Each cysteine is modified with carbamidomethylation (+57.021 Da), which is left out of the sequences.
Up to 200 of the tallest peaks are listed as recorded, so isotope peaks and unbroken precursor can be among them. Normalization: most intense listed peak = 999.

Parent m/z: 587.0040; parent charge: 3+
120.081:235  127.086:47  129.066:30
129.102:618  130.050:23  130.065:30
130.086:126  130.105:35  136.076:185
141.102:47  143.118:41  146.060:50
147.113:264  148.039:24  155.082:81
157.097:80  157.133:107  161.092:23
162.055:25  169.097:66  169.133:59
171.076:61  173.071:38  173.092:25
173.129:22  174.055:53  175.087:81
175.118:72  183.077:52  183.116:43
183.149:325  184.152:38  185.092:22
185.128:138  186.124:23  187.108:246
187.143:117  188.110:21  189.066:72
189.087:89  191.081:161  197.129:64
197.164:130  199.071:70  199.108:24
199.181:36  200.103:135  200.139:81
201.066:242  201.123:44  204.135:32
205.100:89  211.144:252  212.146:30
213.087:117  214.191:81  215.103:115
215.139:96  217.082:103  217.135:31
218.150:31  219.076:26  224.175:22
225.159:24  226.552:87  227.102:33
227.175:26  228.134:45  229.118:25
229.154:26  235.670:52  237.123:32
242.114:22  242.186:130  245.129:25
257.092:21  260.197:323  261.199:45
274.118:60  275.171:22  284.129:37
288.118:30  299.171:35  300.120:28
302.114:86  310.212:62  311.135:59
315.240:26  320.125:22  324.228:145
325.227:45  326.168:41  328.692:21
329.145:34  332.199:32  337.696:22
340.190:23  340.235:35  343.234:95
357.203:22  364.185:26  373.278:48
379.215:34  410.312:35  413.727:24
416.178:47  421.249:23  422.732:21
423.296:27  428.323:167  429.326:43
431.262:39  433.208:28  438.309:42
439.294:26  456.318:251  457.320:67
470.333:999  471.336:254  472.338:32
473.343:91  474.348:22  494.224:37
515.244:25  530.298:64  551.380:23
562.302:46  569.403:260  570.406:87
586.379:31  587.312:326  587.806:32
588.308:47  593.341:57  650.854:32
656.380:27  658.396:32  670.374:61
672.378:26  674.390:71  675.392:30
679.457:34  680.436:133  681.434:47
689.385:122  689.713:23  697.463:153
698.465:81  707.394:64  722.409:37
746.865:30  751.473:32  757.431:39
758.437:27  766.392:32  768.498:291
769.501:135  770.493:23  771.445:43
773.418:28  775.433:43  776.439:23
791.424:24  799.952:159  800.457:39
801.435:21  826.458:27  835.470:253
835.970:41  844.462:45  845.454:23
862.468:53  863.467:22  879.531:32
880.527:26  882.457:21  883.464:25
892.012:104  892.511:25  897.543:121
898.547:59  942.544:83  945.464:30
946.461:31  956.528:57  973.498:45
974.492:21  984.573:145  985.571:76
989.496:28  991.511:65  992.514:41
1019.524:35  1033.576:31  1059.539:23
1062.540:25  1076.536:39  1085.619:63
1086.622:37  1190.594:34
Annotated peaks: 470.333 [y_4+]; 129.102 [y_1-H2O+]; 260.197 [y_2+]; 768.498 [y_7+]; 147.113 [y_1+]; 569.403 [y_5+]; 471.336 [y_4+ isotope]; 456.318 [b_4+]; 428.323 [a_4+]; 697.463 [y_6+]; 984.573 [y_9+]; 324.228 [internal PIL]; 769.501 [y_7+ isotope]; 680.436 [y_6-NH3+]; 242.186 [b_2+]; 130.086 [y_1-NH3+]; 897.543 [y_8+]; 187.143 [y_3++]; 343.234 [b_3+]; 570.406 [y_5+ isotope]; 214.191 [a_2+]; 698.465 [y_6+ isotope]; 985.571 [y_9+ isotope]; 674.390 [b_5+]; 457.320 [b_4+ isotope]; 991.511 [b_8+]; 1085.619 [y_10+]; 310.212 [internal VPI]; 898.547 [y_8+ isotope]; 311.135 [internal EAQ-H2O]; 862.468 [b_7+]; 235.670 [y_4++]; 373.278 [y_3+]; 416.178 [internal SEAQ]; 681.434 [y_6-NH3+ isotope]; 261.199 [y_2+ isotope]; 844.462 [b_7-H2O+]; 325.227 [b_3-H2O+]; 973.498 [b_8-H2O+]; 775.433 [b_6+]; 429.326 [a_4+ isotope]; 438.309 [b_4-H2O+]; 992.514 [b_8+ isotope]; 757.431 [b_6-H2O+]; 1086.622 [y_10+ isotope]; 299.171 [internal AQV]; 379.215 [b_6-H2O++]; 1190.594 [b_10+]; 329.145 [internal EAQ]; 879.531 [y_8-H2O+]; 472.338 [y_4+ 2nd isotope]; 751.473 [y_7-NH3+]; 675.392 [b_5+ isotope]; 288.118 [internal SEA]; 433.208 [internal TIW(diox)]; 656.380 [b_5-H2O+]; 423.296 [internal VPIL]; 758.437 [b_6-H2O+ isotope]; 439.294 [b_4-NH3+]; 880.527 [y_8-H2O+ isotope]; 315.240 [a_3+]; 1062.540 [b_9+]; 225.159 [b_2-NH3+]; 776.439 [b_6+ isotope]; 863.467 [b_7+ isotope]; 224.175 [b_2-H2O+]; 337.696 [b_5++]; 422.732 [b_7-H2O++]; 328.692 [b_5-H2O++]
Rank 1: KITIW(diox)TSEAQVPILK [90%]
Monoisotopic mass: 1757.9927 Da
Error: -1.5 ppm
Intensity explained: 46%
Cleavages seen: 13 of 14
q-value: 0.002
From protein: Maltose-binding periplasmic protein (Ferpe_0984, H9UC51)
Species: Fervidobacterium pennivorans
Measured neutral mass: 1757.990 Da
Residues the ladder does not order: K1-I2

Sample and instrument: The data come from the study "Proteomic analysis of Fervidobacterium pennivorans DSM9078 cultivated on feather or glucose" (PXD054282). The sample comes from Fervidobacterium pennivorans DSM 9078. Conditions of this sample: strain: DSM 9078; genome: CP003260. Digest: trypsin. For these measurements the instrument was Orbitrap Exploris 480.